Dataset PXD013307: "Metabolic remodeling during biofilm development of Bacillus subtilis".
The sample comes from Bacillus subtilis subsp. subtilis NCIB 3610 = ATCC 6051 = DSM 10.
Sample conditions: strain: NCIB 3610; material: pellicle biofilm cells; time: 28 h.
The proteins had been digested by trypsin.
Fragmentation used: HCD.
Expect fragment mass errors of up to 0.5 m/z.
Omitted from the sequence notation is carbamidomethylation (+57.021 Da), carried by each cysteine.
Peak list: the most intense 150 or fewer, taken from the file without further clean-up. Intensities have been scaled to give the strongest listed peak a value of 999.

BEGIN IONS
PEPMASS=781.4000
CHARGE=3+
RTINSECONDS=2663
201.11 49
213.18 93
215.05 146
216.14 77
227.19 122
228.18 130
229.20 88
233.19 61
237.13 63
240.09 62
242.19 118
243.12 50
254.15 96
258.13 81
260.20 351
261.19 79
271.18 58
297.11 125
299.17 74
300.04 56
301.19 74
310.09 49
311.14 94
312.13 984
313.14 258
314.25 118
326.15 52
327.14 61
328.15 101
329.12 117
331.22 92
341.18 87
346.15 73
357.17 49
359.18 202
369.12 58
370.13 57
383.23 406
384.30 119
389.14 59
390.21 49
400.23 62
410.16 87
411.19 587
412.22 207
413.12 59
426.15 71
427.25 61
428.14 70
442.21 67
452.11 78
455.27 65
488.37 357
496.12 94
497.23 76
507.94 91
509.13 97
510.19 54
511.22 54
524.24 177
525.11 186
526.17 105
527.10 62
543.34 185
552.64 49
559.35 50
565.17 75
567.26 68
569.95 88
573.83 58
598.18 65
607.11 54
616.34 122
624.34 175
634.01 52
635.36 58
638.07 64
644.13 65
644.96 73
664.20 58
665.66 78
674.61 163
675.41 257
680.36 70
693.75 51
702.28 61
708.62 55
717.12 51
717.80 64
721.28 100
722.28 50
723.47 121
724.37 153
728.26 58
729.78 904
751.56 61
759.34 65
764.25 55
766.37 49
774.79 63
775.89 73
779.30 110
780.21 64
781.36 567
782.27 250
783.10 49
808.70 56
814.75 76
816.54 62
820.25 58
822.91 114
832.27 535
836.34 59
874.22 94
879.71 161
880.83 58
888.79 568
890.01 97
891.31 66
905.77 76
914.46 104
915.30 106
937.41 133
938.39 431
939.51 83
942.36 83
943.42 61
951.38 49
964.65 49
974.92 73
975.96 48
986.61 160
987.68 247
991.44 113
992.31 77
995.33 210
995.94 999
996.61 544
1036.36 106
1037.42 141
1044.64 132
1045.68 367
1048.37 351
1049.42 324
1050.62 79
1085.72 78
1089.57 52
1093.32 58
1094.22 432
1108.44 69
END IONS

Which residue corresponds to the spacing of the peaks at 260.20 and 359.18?
The separation is 98.98, consistent with valine (V) at residue mass 99.07.

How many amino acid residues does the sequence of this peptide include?
Residue count: 22.

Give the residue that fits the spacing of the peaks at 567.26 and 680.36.
A difference of 113.10 is observed; it matches leucine or isoleucine (L/I), residue mass 113.08.

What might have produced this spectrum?
GVPVDVINTVHYGTCNGAEVLK (confident)

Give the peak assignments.
| m/z | ion |
|---|---|
| 242.19 | y2-18 |
| 254.15 | b3 |
| 260.20 | y2 |
| 359.18 | y3 |
| 488.37 | y4 |
| 559.35 | y5 |
| 567.26 | b6 |
| 616.34 | y6 |
| 680.36 | b7 |
| 724.37 | y13^2 |
| 729.78 | y20^3 |
| 832.27 | y15^2 |
| 888.79 | y16^2 |
| 938.39 | y17^2 |
| 991.44 | y9 |
| 992.31 | y9 isotope |
| 995.94 | y18^2 |
| 1048.37 | y10 |

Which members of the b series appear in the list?
b3, b6 and b7.

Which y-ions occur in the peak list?
y2, y3, y4, y5, y6, y9, y10, y13, y15, y16, y17, y18 and y20.